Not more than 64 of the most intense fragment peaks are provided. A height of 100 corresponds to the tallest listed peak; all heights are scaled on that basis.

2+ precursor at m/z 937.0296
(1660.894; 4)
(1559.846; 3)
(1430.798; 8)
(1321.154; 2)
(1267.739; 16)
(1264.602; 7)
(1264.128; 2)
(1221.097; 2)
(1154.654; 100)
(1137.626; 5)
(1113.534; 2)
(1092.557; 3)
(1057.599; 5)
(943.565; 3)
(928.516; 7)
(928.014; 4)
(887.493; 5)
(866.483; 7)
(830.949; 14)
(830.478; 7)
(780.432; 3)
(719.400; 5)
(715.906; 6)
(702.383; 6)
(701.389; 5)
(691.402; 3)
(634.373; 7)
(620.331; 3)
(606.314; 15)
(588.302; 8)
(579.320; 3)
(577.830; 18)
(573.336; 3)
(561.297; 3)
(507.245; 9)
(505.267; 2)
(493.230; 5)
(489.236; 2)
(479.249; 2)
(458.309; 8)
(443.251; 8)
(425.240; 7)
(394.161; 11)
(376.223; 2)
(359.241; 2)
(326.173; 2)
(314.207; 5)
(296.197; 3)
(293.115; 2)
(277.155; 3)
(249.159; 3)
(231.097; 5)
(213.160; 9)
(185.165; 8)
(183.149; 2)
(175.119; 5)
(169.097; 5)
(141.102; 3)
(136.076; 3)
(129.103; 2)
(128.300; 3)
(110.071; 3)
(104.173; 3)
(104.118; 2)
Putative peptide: VLTEYLPNLKEDVLAR
Probability correct: 0.99
Mods: none | Molecular formula: C85H141N21O26 | Precursor mass error: +4.8 ppm | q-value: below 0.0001 | Protein: Nicotinamide phosphoribosyltransferase (Celly_1696, F0RAW4) | Protein positions: 280-295 | Species: Cellulophaga lytica | Measured neutral mass: 1872.045 Da
Marked peaks:
| m/z | ion |
|---|---|
| 136.08 | Imm-Y |
| 175.12 | y1 |
| 185.17 | a2 |
| 213.16 | b2 |
| 231.10 | int. TE |
| 249.16 | int. YL-CO |
| 277.16 | int. YL |
| 293.12 | int. EY |
| 296.20 | b3-H2O |
| 314.21 | b3 |
| 359.24 | y3 |
| 394.16 | int. TEY |
| 425.24 | b4-H2O |
| 443.25 | b4 |
| 458.31 | y4 |
| 507.25 | int. LTEY |
| 573.34 | y5 |
| 577.83 | y10++ |
| 588.30 | b5-H2O |
| 606.31 | b5 |
| 634.37 | y11++ |
| 691.40 | a6 |
| 701.39 | b6-H2O |
| 702.38 | y6 |
| 715.91 | y12++ |
| 719.40 | b6 |
| 780.43 | y13++ |
| 830.48 | y7 |
| 830.95 | y14++ |
| 887.49 | y15++ |
| 928.01 | precursor-H2O++ |
| 928.52 | precursor-NH3++ |
| 943.57 | y8 |
| 1057.60 | y9 |
| 1137.63 | y10-NH3 |
| 1154.65 | y10 |
| 1267.74 | y11 |
| 1430.80 | y12 |
| 1559.85 | y13 |
| 1660.89 | y14 |

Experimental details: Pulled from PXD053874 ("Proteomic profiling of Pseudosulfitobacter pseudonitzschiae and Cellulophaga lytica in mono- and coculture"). The study's record names Cellulophaga lytica and Pseudosulfitobacter pseudonitzschiae. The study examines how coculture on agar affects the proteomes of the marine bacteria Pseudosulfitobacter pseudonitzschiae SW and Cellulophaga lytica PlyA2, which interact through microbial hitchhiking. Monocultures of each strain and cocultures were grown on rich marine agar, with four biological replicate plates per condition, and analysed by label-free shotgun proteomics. The sample: material: cells from agar colonies; medium: RMAR agar (1.2% agar). Enzyme used for proteolysis: trypsin. Peptides were fragmented with HCD and the spectra were recorded on Orbitrap Exploris 480.